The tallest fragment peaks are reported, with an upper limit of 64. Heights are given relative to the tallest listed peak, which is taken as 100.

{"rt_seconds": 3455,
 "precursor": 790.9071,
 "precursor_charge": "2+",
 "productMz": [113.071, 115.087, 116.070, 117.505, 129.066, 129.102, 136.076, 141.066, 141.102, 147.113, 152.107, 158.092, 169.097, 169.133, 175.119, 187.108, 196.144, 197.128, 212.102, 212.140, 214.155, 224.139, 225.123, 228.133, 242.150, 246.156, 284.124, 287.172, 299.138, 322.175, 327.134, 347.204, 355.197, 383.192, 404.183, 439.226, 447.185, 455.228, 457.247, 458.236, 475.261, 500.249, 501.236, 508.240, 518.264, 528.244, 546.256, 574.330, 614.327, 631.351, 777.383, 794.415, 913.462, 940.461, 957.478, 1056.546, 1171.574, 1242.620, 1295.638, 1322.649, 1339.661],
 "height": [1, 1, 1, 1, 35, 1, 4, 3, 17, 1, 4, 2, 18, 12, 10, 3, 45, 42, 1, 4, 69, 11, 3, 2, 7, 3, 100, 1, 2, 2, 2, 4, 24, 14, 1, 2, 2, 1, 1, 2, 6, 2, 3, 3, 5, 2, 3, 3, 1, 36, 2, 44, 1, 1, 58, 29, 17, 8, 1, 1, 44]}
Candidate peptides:
* QIPADVYYGVQTAR (confidence 99%)
Elemental formula: C71H109N19O22
Calculated mass: 1579.7995 Da
Precursor error: +0.1 ppm
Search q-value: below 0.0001
Peaks accounted for: y1 175.12; y2 246.16; y3 347.20; y4 475.26; y5 574.33; y6 631.35; y7 794.42; y8 957.48; y9 1056.55; y10 1171.57; y11 1242.62; y12 1339.66; b2 242.15; y1-17 158.09; y4-18 457.25; y4-17 458.24; y6-17 614.33; y7-17 777.38; b2-18 224.14; b2-17 225.12; b3-17 322.18; b5-17 508.24; a2 214.16; internal-PA-28 141.10; internal-PA 169.10; internal-VQ 228.13; internal-PAD 284.12; internal-YY-28 299.14; internal-YY 327.13; internal-PADV 383.19; internal-PADVY 546.26; Y immonium 136.08

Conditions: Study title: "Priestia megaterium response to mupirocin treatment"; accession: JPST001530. In terms of species, the sample is from Priestia megaterium NBRC 15308 = ATCC 14581. Recorded for this sample: strain: NBRC 15308 (ATCC 14581). Digested with trypsin. Instrument: Q Exactive.